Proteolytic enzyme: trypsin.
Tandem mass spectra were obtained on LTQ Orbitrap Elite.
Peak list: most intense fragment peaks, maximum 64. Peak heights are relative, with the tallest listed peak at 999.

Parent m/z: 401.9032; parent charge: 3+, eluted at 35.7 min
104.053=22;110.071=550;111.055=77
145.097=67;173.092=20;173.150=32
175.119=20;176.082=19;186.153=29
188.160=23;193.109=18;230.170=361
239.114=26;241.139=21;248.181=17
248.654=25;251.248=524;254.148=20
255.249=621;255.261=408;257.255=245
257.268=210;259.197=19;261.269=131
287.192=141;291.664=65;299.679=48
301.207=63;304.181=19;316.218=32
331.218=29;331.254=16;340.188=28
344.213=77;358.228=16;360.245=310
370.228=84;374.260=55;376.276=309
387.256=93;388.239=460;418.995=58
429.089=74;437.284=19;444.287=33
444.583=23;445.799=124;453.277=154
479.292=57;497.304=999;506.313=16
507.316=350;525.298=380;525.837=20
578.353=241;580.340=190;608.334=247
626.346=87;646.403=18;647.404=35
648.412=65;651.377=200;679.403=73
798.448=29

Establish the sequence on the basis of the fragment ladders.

A neutral mass of 1202.688 Da follows from the precursor at m/z 401.9032 with charge 3+.

Starting from water plus a proton (19.018), the y series reads from the C-terminus:
y1 376.276: +357.258 = K(+229.16)
y2 507.316: +131.040 = M
y3 578.353: +71.037 = A
y4 679.403: +101.050 = T
Mass difference, last y ion to MH+: 524.29 = a stretch that the mass alone does not identify

The b series is read from the N-terminus and starts from a proton (1.007):
b1 287.192: +286.185 = G with the terminal +229.16
b2 388.239: +101.047 = T
b3 525.298: +137.059 = H
b4 626.346: +101.048 = T
Last b ion to MH+ minus water: 559.34 = a stretch that the mass alone does not identify

matched_peptide = [+229.1629]-GTHTAMK[+229.1629]; calculated_mass = 1202.685 Da.

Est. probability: 0.99
Assigned peaks: {"imm M": 104.053, "imm H": 110.071, "TA-CO internal": 145.097, "TA internal": 173.092, "intact tag": 230.170, "TH internal": 239.114, "b3-H2O^2+": 254.148, "a1": 259.197, "b1": 287.192, "b5-H2O^2+": 340.188, "a2": 360.245, "b2-H2O": 370.228, "y1": 376.276, "b2": 388.239, "a3": 497.304, "y2": 507.316, "b3": 525.298, "y3": 578.353, "b4-H2O": 608.334, "b4": 626.346, "y4": 679.403, "y5-H2O": 798.448}